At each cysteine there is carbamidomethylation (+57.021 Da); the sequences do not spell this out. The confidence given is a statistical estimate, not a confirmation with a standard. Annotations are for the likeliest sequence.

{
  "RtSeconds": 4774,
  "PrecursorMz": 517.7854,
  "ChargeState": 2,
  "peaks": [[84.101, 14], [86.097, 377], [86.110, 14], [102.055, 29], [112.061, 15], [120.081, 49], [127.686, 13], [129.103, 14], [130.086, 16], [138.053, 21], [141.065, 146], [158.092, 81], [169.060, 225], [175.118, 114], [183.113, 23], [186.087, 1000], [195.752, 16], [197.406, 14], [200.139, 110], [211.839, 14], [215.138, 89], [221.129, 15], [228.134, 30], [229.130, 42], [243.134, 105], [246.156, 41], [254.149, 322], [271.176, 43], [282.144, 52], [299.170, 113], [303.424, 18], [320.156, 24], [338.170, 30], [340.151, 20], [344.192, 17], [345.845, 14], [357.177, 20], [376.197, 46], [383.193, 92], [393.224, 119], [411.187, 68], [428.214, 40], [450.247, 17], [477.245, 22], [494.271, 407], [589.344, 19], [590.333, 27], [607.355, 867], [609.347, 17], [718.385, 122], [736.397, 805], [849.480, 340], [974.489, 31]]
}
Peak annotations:
y1+ 175.118
y2+ 246.156
y3+ 393.224
y4+ 494.271
y5+ 607.355
y6+ 736.397
y7+ 849.480
b2+ 186.087
b3+ 299.170
b4+ 428.214
y2-NH3+ 229.130
y3-NH3+ 376.197
y4-NH3+ 477.245
y5-H2O+ 589.344
y5-NH3+ 590.333
y6-H2O+ 718.385
b2-NH3+ 169.060
b3-NH3+ 282.144
b4-NH3+ 411.187
a2+ 158.092
a3+ 271.176
NI-CO internal 200.139
LT internal 215.138
NI internal 228.134
IE internal 243.134
NIE internal 357.177
immonium L/I 86.097
immonium E 102.055
immonium F 120.081
Best hit: ANIELTFAR
Certainty: very strong
Other candidates: n/a
PTMs: none; Calculated mass: 1033.5556 Da; Mass error: +0.6 ppm; Matched intensity: 85%; Bonds covered: 7 of 8; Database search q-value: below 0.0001; Measured neutral mass: 1033.556 Da; Stretches of unproven order: A1-N2

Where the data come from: The sample was taken from Bacillus atrophaeus ATCC 9372. The sample: strain: ATCC 9372; material: spores; extract: SDS-PAGE single band, trypsin digest. Digestion: trypsin. The spectra were recorded on Q Exactive HF.